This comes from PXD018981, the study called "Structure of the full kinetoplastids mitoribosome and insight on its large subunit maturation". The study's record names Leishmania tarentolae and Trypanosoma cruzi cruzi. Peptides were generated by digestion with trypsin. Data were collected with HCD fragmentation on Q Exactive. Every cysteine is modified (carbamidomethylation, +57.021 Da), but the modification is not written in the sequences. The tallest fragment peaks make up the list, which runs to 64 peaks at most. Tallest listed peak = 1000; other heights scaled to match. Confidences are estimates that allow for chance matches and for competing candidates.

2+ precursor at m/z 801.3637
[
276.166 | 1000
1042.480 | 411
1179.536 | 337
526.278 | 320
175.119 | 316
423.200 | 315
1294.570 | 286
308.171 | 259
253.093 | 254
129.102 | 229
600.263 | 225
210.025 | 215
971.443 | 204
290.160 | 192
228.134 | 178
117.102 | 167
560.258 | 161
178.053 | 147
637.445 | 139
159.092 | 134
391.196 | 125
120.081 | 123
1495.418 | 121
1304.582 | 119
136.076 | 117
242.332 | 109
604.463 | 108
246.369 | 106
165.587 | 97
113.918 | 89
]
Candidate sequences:
#1 GLHDHASGWDFFGR 90%
Elemental formula: C73H96N22O20
Monoisotopic mass: 1600.7171 Da
Species: Leishmania tarentolae
Peak identities: immonium F at 120.08, immonium W at 159.09, y1 at 175.12, int. HD at 253.09, b3-H2O at 290.16, b3 at 308.17, b4 at 423.20, y4 at 526.28, b5 at 560.26, y8 at 971.44, y9 at 1042.48, y10 at 1179.54, y11 at 1294.57